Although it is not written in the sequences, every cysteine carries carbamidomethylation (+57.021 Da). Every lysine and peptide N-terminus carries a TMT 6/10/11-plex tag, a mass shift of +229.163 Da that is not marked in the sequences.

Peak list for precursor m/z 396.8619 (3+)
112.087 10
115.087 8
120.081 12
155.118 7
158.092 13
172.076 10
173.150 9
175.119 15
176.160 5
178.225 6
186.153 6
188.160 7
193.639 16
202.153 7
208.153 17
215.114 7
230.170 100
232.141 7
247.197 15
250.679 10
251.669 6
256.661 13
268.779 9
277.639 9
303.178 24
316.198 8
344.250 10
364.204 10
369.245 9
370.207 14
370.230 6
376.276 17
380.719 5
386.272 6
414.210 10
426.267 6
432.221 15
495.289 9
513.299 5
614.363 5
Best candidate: RGS[Phospho]FEAGR (prob. 0.99)
Modified residues: phosphorylation on S3
Mass error: -1.1 ppm
Intensity explained: 55%
Backbone bonds with an ion: 5 of 7
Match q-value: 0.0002
Protein match: Sarcoplasmic/endoplasmic reticulum calcium ATPase regulator ARLN (Arln, Q99M08)
Protein's organism: Mus musculus
Measured neutral mass: 1187.564 Da
Order taken from the database: G2-F4
Assignments: [(175.119, "y1"), (232.141, "y2"), (303.178, "y3"), (432.221, "y4"), (386.272, "b1"), (193.639, "b1++"), (158.092, "y1-NH3"), (215.114, "y2-NH3"), (414.210, "y4-H2O"), (426.267, "b2-NH3"), (256.661, "b3-H3PO4++"), (364.204, "p-H3PO4+++"), (112.087, "imm(R-NH3)"), (120.081, "imm(F)"), (230.170, "whole tag")]

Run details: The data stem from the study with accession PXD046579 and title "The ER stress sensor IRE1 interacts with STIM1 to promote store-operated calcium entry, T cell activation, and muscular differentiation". The sample comes from Mus musculus. Phosphoproteomic comparison of IRE1 knockout mouse embryonic fibroblasts with knockout cells re-expressing HA-tagged IRE1, grown in 25 mM glucose medium. Biological replicates of both genotypes were TMT-labelled, pooled and analysed in a single multiplexed run after phosphopeptide enrichment. Recorded for this sample: strain: mouse embryonic fibroblasts; material: cells; medium: 25 mM glucose medium; extract: Fe-NTA phosphopeptide enrichment; mixed genotypes: IRE1 knockout and IRE1 knockout with IRE1-HA re-expression. Proteolysis: trypsin. Instrument and fragmentation method: Orbitrap Fusion Lumos, HCD.